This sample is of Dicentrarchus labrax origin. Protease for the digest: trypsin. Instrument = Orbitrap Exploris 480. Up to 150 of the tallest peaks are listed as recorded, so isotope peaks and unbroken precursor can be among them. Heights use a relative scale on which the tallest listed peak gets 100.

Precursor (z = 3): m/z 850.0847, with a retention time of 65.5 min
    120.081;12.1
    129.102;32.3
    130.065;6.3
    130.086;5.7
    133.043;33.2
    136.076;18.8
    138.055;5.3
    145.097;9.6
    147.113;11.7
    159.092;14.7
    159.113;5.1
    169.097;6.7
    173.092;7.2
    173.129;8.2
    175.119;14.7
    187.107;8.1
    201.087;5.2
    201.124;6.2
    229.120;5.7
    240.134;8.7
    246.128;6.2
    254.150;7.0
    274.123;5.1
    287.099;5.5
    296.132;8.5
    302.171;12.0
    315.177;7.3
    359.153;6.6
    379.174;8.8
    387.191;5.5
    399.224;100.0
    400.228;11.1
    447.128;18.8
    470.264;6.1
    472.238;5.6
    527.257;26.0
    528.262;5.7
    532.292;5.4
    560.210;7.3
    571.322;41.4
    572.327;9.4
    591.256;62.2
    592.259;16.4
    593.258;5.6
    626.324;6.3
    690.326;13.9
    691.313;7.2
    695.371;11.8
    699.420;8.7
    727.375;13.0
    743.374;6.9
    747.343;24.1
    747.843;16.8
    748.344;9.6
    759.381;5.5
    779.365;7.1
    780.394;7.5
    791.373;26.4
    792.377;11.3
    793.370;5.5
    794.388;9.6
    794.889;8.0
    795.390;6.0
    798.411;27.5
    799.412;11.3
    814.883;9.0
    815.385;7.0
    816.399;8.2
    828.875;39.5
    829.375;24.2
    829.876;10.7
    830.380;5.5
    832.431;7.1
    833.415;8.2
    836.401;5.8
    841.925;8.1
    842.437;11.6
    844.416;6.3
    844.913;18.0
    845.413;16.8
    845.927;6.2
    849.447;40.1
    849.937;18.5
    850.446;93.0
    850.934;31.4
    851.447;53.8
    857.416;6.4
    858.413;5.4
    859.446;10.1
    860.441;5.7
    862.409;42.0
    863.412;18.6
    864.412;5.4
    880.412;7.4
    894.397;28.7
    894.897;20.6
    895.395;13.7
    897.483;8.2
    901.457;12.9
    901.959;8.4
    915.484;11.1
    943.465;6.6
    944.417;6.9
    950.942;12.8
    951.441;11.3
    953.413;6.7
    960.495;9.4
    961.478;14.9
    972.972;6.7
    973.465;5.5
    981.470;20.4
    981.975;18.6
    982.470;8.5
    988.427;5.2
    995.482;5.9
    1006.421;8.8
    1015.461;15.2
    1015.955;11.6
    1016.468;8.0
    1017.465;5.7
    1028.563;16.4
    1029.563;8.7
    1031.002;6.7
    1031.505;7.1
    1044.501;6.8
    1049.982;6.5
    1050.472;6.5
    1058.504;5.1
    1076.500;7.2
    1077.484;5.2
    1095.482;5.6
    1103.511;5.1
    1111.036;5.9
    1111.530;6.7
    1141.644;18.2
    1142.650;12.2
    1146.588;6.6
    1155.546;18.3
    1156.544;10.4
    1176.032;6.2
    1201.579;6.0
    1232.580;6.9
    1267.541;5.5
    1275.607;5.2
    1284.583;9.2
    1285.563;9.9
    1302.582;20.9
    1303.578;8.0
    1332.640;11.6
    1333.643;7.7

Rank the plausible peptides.
VSAEALKTDILC[+57.0215]GNDVATVPDM[+15.9949]GR (0.99)

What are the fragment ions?
175.119 y1
379.174 y3
591.256 y5
296.132 y5(2+)
690.326 y6
791.373 y7
862.409 y8
961.478 y9
1076.500 y10
187.107 b2
387.191 b4
915.484 b9
1028.563 b10
1141.644 b11
571.322 b11(2+)
794.388 b15(2+)
315.177 y3-CH4SO
527.257 y5-CH4SO
626.324 y6-CH4SO
727.375 y7-CH4SO
798.411 y8-CH4SO
897.483 y9-CH4SO
943.465 y9-H2O
472.238 y9-H2O(2+)
1058.504 y10-H2O
169.097 b2-H2O
240.134 b3-H2O
159.113 a2
844.416 precursor-NH3(3+)
287.099 int. GND
447.128 int. C[+57.0215]GND
133.043 immonium C(cam)
528.262 y5-CH4SO M+1
592.259 y5 M+1
593.258 y5 M+2
792.377 y7 M+1
794.889 b15(2+) M+1
795.390 b15(2+) M+2
799.412 y8-CH4SO M+1
863.412 y8 M+1
864.412 y8 M+2
1029.563 b10 M+1
1142.650 b11 M+1
Looks chimeric with: EEWDKGNFPQAPPSV, 2+, precursor 850.90. Ions: y3 302.171, y4 399.224, y5 470.264, y7 695.371, y8 842.437, b8 1006.421, b11 1302.582